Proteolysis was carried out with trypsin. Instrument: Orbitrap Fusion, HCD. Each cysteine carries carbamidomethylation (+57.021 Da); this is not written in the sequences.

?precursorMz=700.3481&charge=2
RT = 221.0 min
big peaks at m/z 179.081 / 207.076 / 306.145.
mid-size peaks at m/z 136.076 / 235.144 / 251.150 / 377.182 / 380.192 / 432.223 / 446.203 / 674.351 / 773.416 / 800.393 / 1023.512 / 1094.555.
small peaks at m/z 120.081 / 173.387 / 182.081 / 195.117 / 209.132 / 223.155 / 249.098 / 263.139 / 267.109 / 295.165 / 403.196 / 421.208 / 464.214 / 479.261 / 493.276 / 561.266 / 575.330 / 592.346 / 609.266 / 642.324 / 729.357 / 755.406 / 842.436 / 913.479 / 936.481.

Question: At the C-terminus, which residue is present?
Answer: Y (tyrosine).

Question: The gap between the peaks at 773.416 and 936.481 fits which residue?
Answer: The separation is 163.065, consistent with tyrosine (Y) at residue mass 163.063.

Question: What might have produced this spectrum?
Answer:
1. (+43.01)-YVASYVLEHLY (highly likely)

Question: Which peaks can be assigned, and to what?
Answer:
136.076: Imm-Y
179.081: a1
182.081: y1
207.076: b1
223.155: internal HL-CO
235.144: internal YV-CO
249.098: internal EH-H2O
251.150: internal HL
263.139: internal YV
267.109: internal EH
295.165: y2
306.145: b2
377.182: b3
380.192: internal LEH
421.208: internal VASY
432.223: y3
446.203: b4-H2O
464.214: b4
479.261: internal VLEH
493.276: internal LEHL
561.266: y4
609.266: b5-H2O
674.351: y5
755.406: y6-H2O
773.416: y6
936.481: y7
1023.512: y8
1094.555: y9

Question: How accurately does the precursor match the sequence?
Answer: theoretical_mz=700.3483; error=-0.2 ppm.

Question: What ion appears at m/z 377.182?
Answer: What appears at m/z 377.182 is b3, namely the first 3 residues (YVA), charge 1+.